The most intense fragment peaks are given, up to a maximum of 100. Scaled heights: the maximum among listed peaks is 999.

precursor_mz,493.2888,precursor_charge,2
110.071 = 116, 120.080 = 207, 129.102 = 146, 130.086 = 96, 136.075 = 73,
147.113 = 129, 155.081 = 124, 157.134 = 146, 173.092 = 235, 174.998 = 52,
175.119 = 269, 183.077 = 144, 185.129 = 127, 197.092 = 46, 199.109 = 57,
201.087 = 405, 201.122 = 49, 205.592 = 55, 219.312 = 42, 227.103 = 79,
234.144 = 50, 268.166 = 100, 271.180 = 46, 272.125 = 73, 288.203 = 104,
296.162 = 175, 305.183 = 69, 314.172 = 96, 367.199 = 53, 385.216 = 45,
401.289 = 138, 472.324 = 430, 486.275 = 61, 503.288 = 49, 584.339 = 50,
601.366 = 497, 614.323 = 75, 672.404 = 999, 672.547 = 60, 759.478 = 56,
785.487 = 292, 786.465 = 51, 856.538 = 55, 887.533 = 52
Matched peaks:
mz,ion
175.119,y1 +R
288.203,y2 +L
401.289,y3 +L
472.324,y4 +A
601.366,y5 +E
672.404,y6 +A
785.487,y7 +I
201.087,b2 +EA
314.172,b3 +I
271.180,y2-NH3
584.339,y5-NH3
183.077,b2-H2O
296.162,b3-H2O
367.199,b4-H2O
173.092,a2
157.134,int AI-CO
185.129,int AI
272.125,int AEA
ID: EAIAEALLR [confident, 99%]
Modifications: none
Bond coverage: 7 of 8
Protein: A-kinase anchor protein SPHKAP (Sphkap, Q6NSW3)
Organism: Mus musculus
Precursor neutral mass: 984.563 Da

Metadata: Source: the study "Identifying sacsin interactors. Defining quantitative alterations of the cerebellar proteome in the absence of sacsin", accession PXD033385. Species in the dataset: Homo sapiens and Mus musculus. Sample conditions: strain: C57BL/6; material: cerebellum; genotype: wild type; extract: whole tissue lysate (8 M urea); method: Orbitrap Exploris 480. Enzyme: trypsin. The data were collected using HCD fragmentation.